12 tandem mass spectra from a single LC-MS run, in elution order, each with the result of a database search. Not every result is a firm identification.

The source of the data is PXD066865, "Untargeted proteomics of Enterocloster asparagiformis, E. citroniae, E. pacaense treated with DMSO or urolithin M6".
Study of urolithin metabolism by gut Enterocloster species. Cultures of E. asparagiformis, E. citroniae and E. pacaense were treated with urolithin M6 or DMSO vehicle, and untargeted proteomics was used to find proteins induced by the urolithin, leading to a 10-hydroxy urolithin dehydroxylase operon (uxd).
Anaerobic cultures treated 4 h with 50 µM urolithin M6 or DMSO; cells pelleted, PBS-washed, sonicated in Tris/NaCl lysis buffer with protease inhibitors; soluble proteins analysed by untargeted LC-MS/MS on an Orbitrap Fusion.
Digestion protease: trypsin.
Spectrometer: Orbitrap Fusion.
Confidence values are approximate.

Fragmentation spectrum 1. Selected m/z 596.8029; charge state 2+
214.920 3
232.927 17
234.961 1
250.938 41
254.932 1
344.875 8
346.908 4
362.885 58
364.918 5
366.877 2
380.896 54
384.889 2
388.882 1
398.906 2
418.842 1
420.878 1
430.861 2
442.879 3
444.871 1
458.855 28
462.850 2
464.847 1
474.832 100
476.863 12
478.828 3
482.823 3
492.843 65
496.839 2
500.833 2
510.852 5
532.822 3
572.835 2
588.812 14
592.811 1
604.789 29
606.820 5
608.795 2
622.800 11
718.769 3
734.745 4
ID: unidentified

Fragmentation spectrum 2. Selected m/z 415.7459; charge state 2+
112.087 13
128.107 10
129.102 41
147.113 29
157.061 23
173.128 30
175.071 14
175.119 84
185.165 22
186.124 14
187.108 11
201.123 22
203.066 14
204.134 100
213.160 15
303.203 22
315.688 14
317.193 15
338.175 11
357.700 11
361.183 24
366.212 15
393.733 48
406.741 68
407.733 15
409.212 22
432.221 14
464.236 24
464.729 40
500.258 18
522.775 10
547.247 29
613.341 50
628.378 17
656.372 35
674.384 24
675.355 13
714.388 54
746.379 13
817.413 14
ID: VTLRGER - possible, 55%
Interpreted peaks: 175.119: y_1, 406.741: parent-H2O++, 714.388: y_6-NH3, 613.341: y_5-NH3, 656.372: b_6, 173.128: a_2, 361.183: y_3, 201.123: b_2, 500.258: y_4-NH3, 628.378: a_6, 366.212: y_6++, 315.688: y_5++, 112.087: imm R-NH3, 357.700: y_6-NH3++

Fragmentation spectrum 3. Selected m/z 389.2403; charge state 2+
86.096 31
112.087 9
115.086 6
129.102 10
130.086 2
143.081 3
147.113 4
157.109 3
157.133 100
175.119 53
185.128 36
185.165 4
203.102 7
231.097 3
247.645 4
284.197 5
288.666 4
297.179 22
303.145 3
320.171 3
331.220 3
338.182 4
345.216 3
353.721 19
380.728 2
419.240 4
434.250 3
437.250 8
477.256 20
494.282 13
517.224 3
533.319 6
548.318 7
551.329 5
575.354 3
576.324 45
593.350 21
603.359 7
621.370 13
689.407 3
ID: unknown

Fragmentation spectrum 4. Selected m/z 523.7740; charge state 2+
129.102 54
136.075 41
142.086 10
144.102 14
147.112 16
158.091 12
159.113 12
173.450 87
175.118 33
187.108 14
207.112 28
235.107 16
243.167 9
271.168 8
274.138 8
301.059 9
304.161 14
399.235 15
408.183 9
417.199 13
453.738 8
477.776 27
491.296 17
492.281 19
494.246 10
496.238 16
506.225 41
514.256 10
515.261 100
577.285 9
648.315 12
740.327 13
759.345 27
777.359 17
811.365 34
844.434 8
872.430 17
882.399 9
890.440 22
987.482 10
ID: RIEQAC[+58.0055]IR - probable, 85%
From protein: Pyridoxal phosphate homeostasis protein (WMQ36_10635, A0ABV1D623)
Interpreted peaks: 515.261: parent-NH3++, 175.118: y_1, 759.345: b_6, 890.440: y_7, 777.359: y_6, 872.430: b_7, 399.235: b_3, 648.315: y_5, 158.091: y_1-NH3, 844.434: a_7

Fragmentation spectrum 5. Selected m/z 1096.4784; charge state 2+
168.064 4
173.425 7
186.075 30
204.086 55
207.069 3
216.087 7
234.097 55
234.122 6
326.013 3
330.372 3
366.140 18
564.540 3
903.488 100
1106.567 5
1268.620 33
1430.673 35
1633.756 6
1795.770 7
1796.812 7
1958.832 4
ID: no confident match

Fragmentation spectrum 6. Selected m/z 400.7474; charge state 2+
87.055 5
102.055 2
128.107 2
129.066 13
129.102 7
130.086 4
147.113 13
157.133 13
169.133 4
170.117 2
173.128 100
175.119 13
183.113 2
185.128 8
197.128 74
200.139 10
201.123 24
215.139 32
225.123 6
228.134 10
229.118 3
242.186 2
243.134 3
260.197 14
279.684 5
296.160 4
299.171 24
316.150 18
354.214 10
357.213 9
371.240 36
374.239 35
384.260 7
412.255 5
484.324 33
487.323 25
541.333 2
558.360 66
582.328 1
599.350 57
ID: EIALNIK - probable, 90%
Mods: none; Molecular formula: C36H65N9O11; Monoisotopic mass: 799.4804 Da; From protein: Small ribosomal subunit protein uS13 (rpsM, C0CVG2); Stretches of unproven order: E1-I2
Interpreted peaks: 558.360: y_5, 374.239: y_3, 215.139: a_2, 487.323: y_4, 299.171: internal ALN, 260.197: y_2, 147.113: y_1, 357.213: y_3-NH3, 129.102: y_1-H2O, 225.123: b_2-H2O, 279.684: y_5++, 87.055: imm N, 412.255: internal IALN, 130.086: y_1-NH3, 296.160: b_3-H2O, 243.134: b_2, 102.055: a_1, 242.186: y_2-H2O, 541.333: y_5-NH3
Probable second peptide in the scan: SLDIPVR (2+, m/z 400.24): 175.119: y_1, 201.123: b_2, 316.150: b_3, 371.240: y_3, 484.324: y_4, 599.350: y_5

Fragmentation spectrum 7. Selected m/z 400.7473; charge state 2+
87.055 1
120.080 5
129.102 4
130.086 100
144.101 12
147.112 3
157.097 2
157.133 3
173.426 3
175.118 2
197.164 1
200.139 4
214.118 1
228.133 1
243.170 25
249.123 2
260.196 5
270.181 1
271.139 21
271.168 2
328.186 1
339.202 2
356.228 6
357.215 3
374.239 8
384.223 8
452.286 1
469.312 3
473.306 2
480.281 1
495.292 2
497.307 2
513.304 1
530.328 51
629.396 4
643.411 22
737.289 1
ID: no reliable match

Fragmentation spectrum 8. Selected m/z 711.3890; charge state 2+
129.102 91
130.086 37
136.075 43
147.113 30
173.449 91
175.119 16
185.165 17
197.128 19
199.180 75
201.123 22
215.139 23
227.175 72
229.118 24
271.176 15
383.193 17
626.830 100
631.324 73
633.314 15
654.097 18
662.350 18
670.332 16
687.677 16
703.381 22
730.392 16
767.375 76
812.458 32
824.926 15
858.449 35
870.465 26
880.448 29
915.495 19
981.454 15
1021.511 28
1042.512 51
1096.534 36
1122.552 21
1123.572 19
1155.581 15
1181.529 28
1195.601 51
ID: IIVSELPYM(ox)VNK - confident, 98%
Mods: oxidation on M9; Molecular formula: C65H108N14O19S; Monoisotopic mass: 1420.7636 Da; From protein: DNA gyrase subunit A (gyrA, C0CSZ7); Stretches of unproven order: S4-L6, P7-N11
Interpreted peaks: 129.102: y_1-H2O, 767.375: y_6, 199.180: a_2, 227.175: b_2, 1195.601: y_10, 136.075: imm Y, 130.086: y_1-NH3, 1096.534: y_9, 147.113: y_1, 703.381: y_6-CH4SO

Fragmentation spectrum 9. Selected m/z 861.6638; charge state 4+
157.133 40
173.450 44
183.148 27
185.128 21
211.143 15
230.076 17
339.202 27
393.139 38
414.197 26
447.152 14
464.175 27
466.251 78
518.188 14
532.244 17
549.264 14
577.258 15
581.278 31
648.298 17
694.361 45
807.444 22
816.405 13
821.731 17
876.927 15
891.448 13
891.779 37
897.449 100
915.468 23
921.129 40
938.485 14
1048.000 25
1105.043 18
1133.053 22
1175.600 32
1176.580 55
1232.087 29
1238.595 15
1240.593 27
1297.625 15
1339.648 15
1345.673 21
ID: unassigned

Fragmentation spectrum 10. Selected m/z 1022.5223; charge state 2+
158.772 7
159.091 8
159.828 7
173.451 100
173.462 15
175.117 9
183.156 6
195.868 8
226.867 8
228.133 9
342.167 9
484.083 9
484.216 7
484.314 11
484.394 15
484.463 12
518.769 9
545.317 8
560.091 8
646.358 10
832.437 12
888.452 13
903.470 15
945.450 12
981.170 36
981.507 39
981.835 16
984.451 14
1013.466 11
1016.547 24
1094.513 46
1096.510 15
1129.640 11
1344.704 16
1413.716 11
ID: INNEAGTGSAILAGETWLAR - probable, 90%
Mods: none; Molecular formula: C88H142N26O30; Monoisotopic mass: 2043.0385 Da; From protein: NfeD family protein (WMQ36_21290, A0ABV1DAW8); Stretches of unproven order: I1-N2, N3-T7, G8-A10, G14-E15, W17-A19
Interpreted peaks: 1016.547: y_9, 1344.704: y_13, 903.470: y_8, 832.437: y_7, 1129.640: y_10, 646.358: y_5, 175.117: y_1, 228.133: b_2, 159.091: imm W, 545.317: y_4

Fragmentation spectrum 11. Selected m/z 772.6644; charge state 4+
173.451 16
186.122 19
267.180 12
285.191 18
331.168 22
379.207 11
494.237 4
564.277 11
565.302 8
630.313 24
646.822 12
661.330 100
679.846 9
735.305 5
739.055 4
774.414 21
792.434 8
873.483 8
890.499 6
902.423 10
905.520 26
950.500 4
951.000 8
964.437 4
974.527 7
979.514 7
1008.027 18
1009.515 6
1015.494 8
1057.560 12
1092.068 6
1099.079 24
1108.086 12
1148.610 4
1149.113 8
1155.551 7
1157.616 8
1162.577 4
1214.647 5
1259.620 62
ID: LNSHIGIGIPWDLDRNVGGVTVLPPYER - probable, 90%
Mods: none; Molecular formula: C140H219N39O40; Monoisotopic mass: 3086.6302 Da; From protein: Glucose-1-phosphate adenylyltransferase (glgC, A0A3E2VRS8); Stretches of unproven order: L1-I5, G6-G8, P10-W11, D12-V17, P25-R28
Interpreted peaks: 661.330: y_5, 905.520: b_9, 1099.079: b_21-H2O++, 331.168: y_5++, 774.414: y_6, 1008.027: b_19++, 1057.560: b_20++, 1108.086: b_21++, 564.277: y_4, 792.434: b_8, 1157.616: b_22++, 951.000: b_17++, 565.302: b_5, 1149.113: b_22-NH3++, 873.483: y_7, 974.527: y_8, 979.514: b_18++, 1092.068: y_19++, 950.500: y_17++, 1148.610: y_20++, 739.055: b_21+++

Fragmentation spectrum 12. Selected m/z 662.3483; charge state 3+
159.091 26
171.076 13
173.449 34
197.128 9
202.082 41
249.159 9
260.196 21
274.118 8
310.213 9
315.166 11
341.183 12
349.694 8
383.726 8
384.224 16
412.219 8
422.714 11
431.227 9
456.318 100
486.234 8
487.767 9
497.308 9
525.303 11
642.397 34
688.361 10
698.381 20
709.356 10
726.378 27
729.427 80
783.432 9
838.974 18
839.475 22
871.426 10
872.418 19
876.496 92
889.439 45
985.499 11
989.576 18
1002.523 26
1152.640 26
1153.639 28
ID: no reliable match